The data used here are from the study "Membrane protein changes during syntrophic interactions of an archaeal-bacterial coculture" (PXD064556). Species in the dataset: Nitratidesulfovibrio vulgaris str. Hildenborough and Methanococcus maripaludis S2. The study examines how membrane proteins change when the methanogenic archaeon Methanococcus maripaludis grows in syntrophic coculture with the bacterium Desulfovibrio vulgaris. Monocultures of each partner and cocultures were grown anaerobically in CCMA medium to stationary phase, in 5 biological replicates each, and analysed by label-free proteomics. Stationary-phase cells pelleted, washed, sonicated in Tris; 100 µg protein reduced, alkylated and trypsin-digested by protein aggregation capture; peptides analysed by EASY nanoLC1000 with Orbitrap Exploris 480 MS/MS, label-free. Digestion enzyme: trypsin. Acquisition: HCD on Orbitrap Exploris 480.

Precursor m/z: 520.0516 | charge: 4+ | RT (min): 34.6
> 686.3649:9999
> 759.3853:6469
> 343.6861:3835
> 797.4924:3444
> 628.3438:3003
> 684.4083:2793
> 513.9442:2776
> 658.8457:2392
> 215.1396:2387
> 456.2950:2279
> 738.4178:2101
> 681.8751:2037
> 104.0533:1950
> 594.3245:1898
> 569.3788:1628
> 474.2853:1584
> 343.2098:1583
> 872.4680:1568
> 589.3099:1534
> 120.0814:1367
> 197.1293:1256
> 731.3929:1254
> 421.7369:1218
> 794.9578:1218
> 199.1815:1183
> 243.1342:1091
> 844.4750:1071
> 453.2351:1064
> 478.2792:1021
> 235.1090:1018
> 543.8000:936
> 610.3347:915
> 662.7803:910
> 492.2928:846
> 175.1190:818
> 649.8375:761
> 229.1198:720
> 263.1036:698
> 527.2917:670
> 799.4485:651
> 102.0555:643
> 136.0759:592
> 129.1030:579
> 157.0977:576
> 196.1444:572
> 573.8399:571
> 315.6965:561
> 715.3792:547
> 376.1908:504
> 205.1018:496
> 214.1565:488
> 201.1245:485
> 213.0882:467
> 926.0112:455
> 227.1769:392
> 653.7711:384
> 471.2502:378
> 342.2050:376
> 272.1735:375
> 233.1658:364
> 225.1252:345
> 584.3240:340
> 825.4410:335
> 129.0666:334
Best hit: ILDFLITDGRKPFTEIAK - 90%
Chemical formula: C97H157N23O27; Precursor error: +7.4 ppm; Intensity explained: 13%; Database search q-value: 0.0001; Neutral mass: 2076.177 Da; Order taken from the database: T7-D8, G9-K18
Fragment ions: 738.4178 y13^2, 681.8751 y12^2, 120.0814 imm(F), 794.9578 y14^2, 199.1815 a2, 102.0555 imm(E), 129.1030 y1-H2O, 573.8399 y10^2, 201.1245 y2-NH3, 926.0112 y16^2, 227.1769 b2, 342.2050 b3